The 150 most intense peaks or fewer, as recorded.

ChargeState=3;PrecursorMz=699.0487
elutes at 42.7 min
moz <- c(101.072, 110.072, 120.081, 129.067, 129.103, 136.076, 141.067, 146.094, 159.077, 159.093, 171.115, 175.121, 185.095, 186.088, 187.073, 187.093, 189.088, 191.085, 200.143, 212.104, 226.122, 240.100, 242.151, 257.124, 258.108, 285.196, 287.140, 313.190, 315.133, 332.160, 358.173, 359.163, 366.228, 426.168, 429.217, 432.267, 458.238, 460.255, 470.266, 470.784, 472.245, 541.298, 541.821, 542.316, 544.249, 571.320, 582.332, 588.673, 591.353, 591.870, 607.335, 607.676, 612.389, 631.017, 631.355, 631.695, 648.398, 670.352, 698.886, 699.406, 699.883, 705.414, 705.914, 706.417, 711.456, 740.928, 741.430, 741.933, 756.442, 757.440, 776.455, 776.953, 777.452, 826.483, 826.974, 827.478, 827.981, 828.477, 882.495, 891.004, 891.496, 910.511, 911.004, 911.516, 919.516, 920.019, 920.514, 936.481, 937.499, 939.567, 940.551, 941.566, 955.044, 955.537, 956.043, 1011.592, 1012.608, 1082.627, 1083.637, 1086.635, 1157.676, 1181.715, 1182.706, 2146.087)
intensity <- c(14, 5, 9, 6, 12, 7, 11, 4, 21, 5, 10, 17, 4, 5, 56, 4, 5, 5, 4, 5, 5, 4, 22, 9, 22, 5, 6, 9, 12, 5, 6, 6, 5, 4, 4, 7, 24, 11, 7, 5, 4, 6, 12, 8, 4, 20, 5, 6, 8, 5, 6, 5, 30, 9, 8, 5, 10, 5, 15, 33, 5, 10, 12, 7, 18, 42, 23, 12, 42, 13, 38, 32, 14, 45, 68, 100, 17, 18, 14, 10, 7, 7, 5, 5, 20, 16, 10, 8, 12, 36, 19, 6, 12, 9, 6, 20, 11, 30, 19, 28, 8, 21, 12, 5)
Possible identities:
#1 GEAGQTAADLVAALAGKLPADR, probability 99%
Chemical formula: C89H151N27O31; Calculated mass: 2094.1069 Da; Precursor mass error: +8.3 ppm; Backbone bonds with an ion: 16 of 21; Measured neutral mass: 2094.124 Da; Residues the ladder does not order: G1-E2, D9-L10, G16-K17, P19-D21
Identified fragments: imm Q = 101.07; internal-AG = 129.07; a2 = 159.08; y1 = 175.12; internal-GQ = 186.09; b2 = 187.07; b3-H2O = 240.10; internal-AGQ = 257.12; b3 = 258.11; b4 = 315.13; internal-AGQT = 358.17; b5-NH3 = 426.17; y4 = 458.24; y9^2 = 470.78; y11^2 = 541.82; b6 = 544.25; y5 = 571.32; y12^2 = 591.35; y14^2 = 705.41; y14^2+i = 705.91; y14^2+2i = 706.42; y15^2 = 740.93; y15^2+i = 741.43; y15^2+2i = 741.93; y7 = 756.44; y7+i = 757.44; y16^2 = 776.46; y16^2+i = 776.95; y16^2+2i = 777.45; y17^2 = 826.97; y8 = 827.48; y8+i = 828.48; y18-NH3^2 = 882.50; y18^2 = 891.00; y19-H2O^2 = 910.51; y19^2 = 919.52; y19^2+i = 920.02; y19^2+2i = 920.51; y9 = 940.55; y20^2 = 955.04; y10 = 1011.59; y11 = 1082.63; y11+i = 1083.64; y12 = 1181.72
Probably co-isolated: GLAAFLDVPVAAVR/2 at m/z 699.92, with b2 = 171.12; b3 = 242.15; b4 = 313.19; b5 = 460.26; y6 = 612.39; y7 = 711.46; y8 = 826.48; y9 = 939.57; y10 = 1086.64; y11 = 1157.68

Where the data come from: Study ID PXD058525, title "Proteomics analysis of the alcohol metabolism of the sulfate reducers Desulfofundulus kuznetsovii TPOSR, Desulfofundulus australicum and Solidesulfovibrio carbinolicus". Experimental condition: material: cells; genotype: wild type; treatment: electron donor: methanol; dose: 20 mM; medium: sulfate basal medium with cobalt and vitamin B12; time: mid-exponential phase. The digestion used trypsin. MS2 spectra: HCD, acquired on Orbitrap Exploris 480.